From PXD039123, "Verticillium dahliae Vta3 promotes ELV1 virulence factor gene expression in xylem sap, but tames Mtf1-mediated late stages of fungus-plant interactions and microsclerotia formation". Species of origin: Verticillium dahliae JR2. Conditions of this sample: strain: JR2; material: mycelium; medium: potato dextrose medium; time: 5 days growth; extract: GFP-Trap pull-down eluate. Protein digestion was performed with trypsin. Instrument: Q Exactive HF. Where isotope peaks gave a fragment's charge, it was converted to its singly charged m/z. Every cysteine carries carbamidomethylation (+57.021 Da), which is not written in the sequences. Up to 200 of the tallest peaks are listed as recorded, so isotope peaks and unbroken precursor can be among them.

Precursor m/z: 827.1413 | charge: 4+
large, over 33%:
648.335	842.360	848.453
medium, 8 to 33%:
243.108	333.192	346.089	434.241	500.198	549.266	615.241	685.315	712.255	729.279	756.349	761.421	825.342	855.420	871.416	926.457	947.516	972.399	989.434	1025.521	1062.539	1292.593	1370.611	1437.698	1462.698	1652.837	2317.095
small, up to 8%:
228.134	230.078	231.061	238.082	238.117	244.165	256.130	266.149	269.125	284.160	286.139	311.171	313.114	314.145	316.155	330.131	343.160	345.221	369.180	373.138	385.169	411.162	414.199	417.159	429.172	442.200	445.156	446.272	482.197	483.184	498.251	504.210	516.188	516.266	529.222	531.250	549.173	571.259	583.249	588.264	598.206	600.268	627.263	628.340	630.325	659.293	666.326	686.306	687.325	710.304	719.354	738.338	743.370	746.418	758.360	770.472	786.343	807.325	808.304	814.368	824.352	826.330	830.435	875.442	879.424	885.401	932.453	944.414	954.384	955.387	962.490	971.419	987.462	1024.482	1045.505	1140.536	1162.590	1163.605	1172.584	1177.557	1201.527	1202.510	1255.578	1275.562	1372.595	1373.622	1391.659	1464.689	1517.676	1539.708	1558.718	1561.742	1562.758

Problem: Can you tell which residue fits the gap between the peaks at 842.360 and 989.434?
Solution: Peak-to-peak difference 147.074; matches phenylalanine (F), residue mass 147.068.

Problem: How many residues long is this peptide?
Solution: A total of 32 residues.

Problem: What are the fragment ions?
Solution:
* 333.192 = y2 +WK
* 434.241 = y3 +T
* 549.266 = y4 +D
* 648.335 = y5 +V
* 761.421 = y6 +I
* 848.453 = y7 +S
* 947.516 = y8 +V
* 1062.539 = y9 +D
* 1177.557 = y10 +D
* 1292.593 = y11 +D
* 1391.659 = y12 +V
* 1462.698 = y13 +A
* 1561.742 = y14 +V
* 2317.095 = y22
* 1045.505 = y30+++
* 243.108 = b3 +NGA
* 314.145 = b4 +A
* 429.172 = b5 +D
* 615.241 = b7 +AD
* 729.279 = b8 +N
* 842.360 = b9 +L
* 989.434 = b10 +F
* 1373.622 = b14
* 531.250 = y4-H2O
* 630.325 = y5-H2O
* 316.155 = y5-NH3++
* 830.435 = y7-H2O
* 1275.562 = y11-NH3
* 687.325 = y12-H2O++
* 1558.718 = y30-H2O++
* 411.162 = b5-H2O
* 482.197 = b6-H2O
* 483.184 = b6-NH3
* 598.206 = b7-NH3
* 712.255 = b8-NH3
* 824.352 = b9-H2O
* 825.342 = b9-NH3
* 971.419 = b10-H2O
* 972.399 = b10-NH3
* 1370.611 = b28-NH3++
* 814.368 = a9
* 228.134 = internal NL
* 230.078 = internal DN
* 231.061 = internal DD
* 238.117 = internal PAS-H2O
* 256.130 = internal PAS
* 286.139 = internal AVD
* 330.131 = internal VDD
* 343.160 = internal DNL
* 346.089 = internal DDD
* 373.138 = internal ADAD
* 385.169 = internal PASE
* 414.199 = internal ADNL
* 417.159 = internal DDVS
* 445.156 = internal VDDD
* 500.198 = internal PASED
* 1562.758 = y14 M+1

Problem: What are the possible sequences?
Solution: NGAADADNLFPASEDGKAVAVDDDVSIVDTWK [99%]

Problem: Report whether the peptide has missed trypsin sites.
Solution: n = 1; after K17.

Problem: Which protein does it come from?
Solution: NADP-dependent oxidoreductase domain-containing protein (VDGE_30692, A0A444RKT9), residues 122 to 153 (not unique: other genes encoding it, 1).